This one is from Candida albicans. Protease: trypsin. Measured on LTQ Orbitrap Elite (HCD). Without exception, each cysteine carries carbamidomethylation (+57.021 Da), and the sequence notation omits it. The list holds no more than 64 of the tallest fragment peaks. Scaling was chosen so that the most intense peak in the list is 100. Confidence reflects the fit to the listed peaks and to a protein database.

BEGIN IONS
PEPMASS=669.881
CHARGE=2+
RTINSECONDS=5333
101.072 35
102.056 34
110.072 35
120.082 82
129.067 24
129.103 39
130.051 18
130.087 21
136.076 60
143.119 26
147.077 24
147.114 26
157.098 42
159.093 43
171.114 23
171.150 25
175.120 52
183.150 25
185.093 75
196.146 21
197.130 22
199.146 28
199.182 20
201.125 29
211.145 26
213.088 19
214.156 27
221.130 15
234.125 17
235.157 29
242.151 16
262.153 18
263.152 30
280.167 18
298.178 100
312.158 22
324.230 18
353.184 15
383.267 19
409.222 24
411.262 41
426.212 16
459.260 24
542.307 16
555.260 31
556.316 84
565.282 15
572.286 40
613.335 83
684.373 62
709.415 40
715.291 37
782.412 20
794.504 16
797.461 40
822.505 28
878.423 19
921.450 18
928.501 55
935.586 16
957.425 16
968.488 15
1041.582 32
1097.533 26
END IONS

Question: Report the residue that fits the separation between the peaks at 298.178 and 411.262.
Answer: The observed gap, 113.084, agrees with the residue mass of leucine or isoleucine (L/I), 113.084.

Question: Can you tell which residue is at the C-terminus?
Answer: Residue: lysine (K).

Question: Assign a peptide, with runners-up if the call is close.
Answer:
1. SPIIMLAGPPGTGK (confidence 99%)

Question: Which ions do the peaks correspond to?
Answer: 129.103 (y(1)-H2O); 130.087 (y(1)-NH3); 147.114 (y(1)); 157.098 (a(2)); 185.093 (b(2)); 242.151 (LAG internal); 280.167 (b(3)-H2O); 298.178 (b(3)); 324.230 (PII internal); 353.184 (PPGT internal); 383.267 (a(4)); 411.262 (b(4)); 459.260 (y(5)); 542.307 (b(5)); 556.316 (y(6)); 613.335 (y(7)); 684.373 (y(8)); 797.461 (y(9)); 928.501 (y(10)); 1041.582 (y(11))

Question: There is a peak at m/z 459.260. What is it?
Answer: m/z 459.260 is y(5): the last 5 residues (PGTGK), charge 1+.

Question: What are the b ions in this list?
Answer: b2, b3, b4 and b5.

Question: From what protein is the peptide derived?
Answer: Lon protease homolog 2, peroxisomal (CAALFM_C305360CA, Q59YV0), residues 721 to 734.